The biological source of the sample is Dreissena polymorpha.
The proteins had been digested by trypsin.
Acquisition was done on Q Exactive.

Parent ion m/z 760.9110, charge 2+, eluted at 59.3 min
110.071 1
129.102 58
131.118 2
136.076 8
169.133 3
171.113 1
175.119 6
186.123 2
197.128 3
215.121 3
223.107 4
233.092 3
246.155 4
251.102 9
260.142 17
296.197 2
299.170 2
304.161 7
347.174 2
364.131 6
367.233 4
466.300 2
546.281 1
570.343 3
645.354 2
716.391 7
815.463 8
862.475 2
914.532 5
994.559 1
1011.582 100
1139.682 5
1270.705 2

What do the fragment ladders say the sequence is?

For precursor m/z 760.9110 and charge 2+: neutral mass 1519.807 Da.

Here is the y series, read from the C-terminus and starting from water plus a proton (19.018):
y1 175.119: +156.101 = R
y2 304.161: +129.042 = E
y4 546.281: +242.120 = a gap that could be E + L/I, or K + N, or N + Q
y5 645.354: +99.073 = V
y6 716.391: +71.037 = A
y7 815.463: +99.072 = V
y8 914.532: +99.069 = V
y9 1011.582: +97.050 = P
y10 1139.682: +128.100 = K
y11 1270.705: +131.023 = M
Delta (MH+ - last y): 250.11 = a gap that could be S + Y

Sequence with mass gaps: [250.11]MKPVVAV[242.120]ER.

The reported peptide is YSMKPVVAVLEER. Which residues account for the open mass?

250.11 = YS (calculated 250.095)
242.120 = LE (calculated 242.127)
Total: 1519.807 Da calculated, 1519.807 Da from the precursor.

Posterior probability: 99%
Fragment annotation:
- imm. Y, 136.076
- internal PV-CO, 169.133
- internal VA, 171.113
- y1, 175.119
- internal PV, 197.128
- a2, 223.107
- b2-H2O, 233.092
- b2, 251.102
- internal MK, 260.142
- internal PVV, 296.197
- y2, 304.161
- internal SMK, 347.174
- b3-H2O, 364.131
- internal PVVA, 367.233
- internal PVVAV, 466.300
- y4, 546.281
- y10++, 570.343
- y5, 645.354
- y6, 716.391
- y7, 815.463
- y8, 914.532
- y9-NH3, 994.559
- y9, 1011.582
- y10, 1139.682
- y11, 1270.705